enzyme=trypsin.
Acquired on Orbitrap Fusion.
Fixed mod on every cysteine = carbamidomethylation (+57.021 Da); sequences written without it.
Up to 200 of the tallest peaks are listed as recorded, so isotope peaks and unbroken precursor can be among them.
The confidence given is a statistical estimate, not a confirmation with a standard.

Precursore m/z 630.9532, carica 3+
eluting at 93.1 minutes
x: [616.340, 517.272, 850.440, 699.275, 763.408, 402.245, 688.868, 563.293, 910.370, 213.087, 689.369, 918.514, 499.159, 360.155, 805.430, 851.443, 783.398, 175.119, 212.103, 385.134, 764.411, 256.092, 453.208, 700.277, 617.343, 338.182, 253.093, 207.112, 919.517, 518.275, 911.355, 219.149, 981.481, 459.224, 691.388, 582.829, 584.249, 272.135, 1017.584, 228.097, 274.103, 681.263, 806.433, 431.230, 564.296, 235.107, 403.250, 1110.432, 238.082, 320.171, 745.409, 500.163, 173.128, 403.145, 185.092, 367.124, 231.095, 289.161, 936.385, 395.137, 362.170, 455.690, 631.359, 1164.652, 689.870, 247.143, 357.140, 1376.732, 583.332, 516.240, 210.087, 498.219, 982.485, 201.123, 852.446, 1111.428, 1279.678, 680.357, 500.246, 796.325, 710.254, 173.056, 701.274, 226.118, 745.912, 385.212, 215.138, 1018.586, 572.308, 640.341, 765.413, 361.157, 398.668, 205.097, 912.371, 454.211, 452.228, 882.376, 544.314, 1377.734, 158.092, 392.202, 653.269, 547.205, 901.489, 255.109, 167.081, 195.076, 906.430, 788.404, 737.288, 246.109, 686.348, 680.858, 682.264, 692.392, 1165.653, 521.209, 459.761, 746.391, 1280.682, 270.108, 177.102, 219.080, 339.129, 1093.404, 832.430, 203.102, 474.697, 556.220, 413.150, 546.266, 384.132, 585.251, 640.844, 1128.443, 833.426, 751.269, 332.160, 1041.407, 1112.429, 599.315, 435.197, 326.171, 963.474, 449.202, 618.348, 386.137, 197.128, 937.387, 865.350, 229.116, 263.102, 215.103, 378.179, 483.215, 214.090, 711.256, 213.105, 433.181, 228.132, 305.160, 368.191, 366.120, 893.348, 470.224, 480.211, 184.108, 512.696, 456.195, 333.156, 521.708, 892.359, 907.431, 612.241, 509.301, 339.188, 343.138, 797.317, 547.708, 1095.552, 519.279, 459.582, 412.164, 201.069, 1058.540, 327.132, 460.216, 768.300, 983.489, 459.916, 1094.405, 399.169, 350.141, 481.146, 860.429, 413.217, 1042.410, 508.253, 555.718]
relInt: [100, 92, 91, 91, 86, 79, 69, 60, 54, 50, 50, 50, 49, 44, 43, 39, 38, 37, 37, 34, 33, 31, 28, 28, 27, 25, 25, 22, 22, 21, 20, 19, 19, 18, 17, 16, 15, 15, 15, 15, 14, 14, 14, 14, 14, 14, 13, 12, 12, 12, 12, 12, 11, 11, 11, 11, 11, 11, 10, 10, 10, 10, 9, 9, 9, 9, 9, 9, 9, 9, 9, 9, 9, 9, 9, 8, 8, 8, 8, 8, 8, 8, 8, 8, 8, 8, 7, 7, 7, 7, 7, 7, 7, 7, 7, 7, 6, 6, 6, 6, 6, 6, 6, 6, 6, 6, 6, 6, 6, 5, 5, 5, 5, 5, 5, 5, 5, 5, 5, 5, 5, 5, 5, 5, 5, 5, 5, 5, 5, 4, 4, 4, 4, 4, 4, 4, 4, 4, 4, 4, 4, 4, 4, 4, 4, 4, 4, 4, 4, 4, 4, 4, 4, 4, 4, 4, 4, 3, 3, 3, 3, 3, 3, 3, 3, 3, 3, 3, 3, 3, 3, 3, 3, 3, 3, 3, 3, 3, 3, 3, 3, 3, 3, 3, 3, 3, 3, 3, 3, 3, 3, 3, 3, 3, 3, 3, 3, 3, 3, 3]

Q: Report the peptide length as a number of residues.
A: Number of residues: 16.

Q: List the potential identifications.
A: SIHDMDPNMSFVDLNR
P(correct): 0.99
Lower-ranked matches: none found

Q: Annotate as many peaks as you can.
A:
| m/z | ion |
|---|---|
| 158.092 | y1-NH3 |
| 173.128 | a2 |
| 175.119 | y1 |
| 184.108 | internal PN-CO |
| 185.092 | internal DP-CO |
| 201.069 | internal MS-H2O |
| 201.123 | b2 |
| 207.112 | internal SF-CO |
| 212.103 | internal PN |
| 213.087 | internal DP |
| 213.105 | internal PN M+1 |
| 214.090 | internal DP M+1 |
| 215.103 | internal VD |
| 219.080 | internal MS |
| 219.149 | internal FV-CO |
| 228.132 | internal LN |
| 229.116 | internal DL |
| 235.107 | internal SF |
| 247.143 | internal FV |
| 253.093 | internal HD |
| 272.135 | y2-NH3 |
| 289.161 | y2 |
| 320.171 | b3-H2O |
| 327.132 | internal DPN |
| 338.182 | b3 |
| 339.188 | b3 M+1 |
| 350.141 | b6^2 |
| 362.170 | internal FVD |
| 384.132 | internal HDM |
| 398.668 | b7^2 |
| 399.169 | b7^2 M+1 |
| 402.245 | y3 |
| 403.250 | y3 M+1 |
| 435.197 | b4-H2O |
| 449.202 | internal SFVD |
| 453.208 | b4 |
| 454.211 | b4 M+1 |
| 455.690 | b8^2 |
| 456.195 | b8^2 M+1 |
| 499.159 | internal HDMD |
| 500.163 | internal HDMD M+1 |
| 500.246 | y4-NH3 |
| 512.696 | b9-NH3^2 |
| 517.272 | y4 |
| 518.275 | y4 M+1 |
| 519.279 | y4 M+2 |
| 521.209 | b9^2 |
| 521.708 | b9^2 M+1 |
| 555.718 | b10-H2O^2 |
| 584.249 | b5 |
| 585.251 | b5 M+1 |
| 599.315 | y5-NH3 |
| 616.340 | y5 |
| 617.343 | y5 M+1 |
| 618.348 | y5 M+2 |
| 681.263 | b6-H2O |
| 682.264 | b6-H2O M+1 |
| 699.275 | b6 |
| 700.277 | b6 M+1 |
| 701.274 | b6 M+2 |
| 763.408 | y6 |
| 764.411 | y6 M+1 |
| 765.413 | y6 M+2 |
| 796.325 | b7 |
| 832.430 | y7-H2O |
| 833.426 | y7-H2O M+1 |
| 850.440 | y7 |
| 851.443 | y7 M+1 |
| 852.446 | y7 M+2 |
| 882.376 | a8 |
| 892.359 | b8-H2O |
| 893.348 | b8-NH3 |
| 910.370 | b8 |
| 963.474 | y8-H2O |
| 981.481 | y8 |
| 982.485 | y8 M+1 |
| 983.489 | y8 M+2 |
| 1041.407 | b9 |
| 1042.410 | b9 M+1 |
| 1110.432 | b10-H2O |
| 1111.428 | b10-H2O M+1 |
| 1112.429 | b10-H2O M+2 |
| 1128.443 | b10 |
Apparently also in the isolation window: DGTEIPDFVLNKPQYR/3 at m/z 631.32, with b2 173.056, b3 274.103, b4 403.145, y4 563.293, y5 691.388, y6 805.430, y7 918.514, y8 1017.584, y9 1164.652, y10 1279.678, y11 1376.732